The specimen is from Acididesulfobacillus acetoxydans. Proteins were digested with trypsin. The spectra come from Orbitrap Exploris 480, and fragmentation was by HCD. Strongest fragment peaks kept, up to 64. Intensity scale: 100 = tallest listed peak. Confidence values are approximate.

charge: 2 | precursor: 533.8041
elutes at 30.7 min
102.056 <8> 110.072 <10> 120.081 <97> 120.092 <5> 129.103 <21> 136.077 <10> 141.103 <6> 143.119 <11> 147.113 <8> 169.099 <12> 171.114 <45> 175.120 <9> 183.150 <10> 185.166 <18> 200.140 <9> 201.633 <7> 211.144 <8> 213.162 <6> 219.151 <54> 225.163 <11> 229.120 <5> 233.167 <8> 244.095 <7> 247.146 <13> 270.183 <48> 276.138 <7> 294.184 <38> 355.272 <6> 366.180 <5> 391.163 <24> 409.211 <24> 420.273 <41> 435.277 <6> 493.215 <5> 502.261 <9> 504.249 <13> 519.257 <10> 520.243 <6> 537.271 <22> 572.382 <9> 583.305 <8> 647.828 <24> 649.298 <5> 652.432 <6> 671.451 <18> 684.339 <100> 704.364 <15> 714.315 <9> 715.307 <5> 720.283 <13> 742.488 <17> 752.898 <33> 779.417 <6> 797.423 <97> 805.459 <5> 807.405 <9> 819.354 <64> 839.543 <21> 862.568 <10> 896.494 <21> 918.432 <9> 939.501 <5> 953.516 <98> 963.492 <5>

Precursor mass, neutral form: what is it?
Taking the proton mass 1.00728 off the m/z and then multiplying by 2 gives 1065.594 Da.

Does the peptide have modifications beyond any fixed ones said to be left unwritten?
No reportable modification.

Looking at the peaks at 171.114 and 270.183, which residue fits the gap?
With a residue mass of 99.068, valine (V) matches the gap of 99.069.

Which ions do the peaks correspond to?
147.113 (y1), 294.184 (y2), 409.211 (y3), 537.271 (y4), 684.339 (y5), 797.423 (y6), 896.494 (y7), 953.516 (y8), 171.114 (b2), 270.183 (b3), 129.103 (y1-18), 519.257 (y4-18), 520.243 (y4-17), 779.417 (y6-18), 143.119 (a2), 185.166 (internal VI-28), 213.162 (internal VI), 244.095 (internal QD), 276.138 (internal FQ), 391.163 (internal FQD), 504.249 (internal IFQD), 120.081 (Imm-F)

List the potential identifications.
IGVIFQDFK
Confidence: 0.99
Likely also present: IDPAVAALLGK, charge 2, m/z 534.33; its peaks: 229.120 (b2), 572.382 (y6), 671.451 (y7), 742.488 (y8), 839.543 (y9)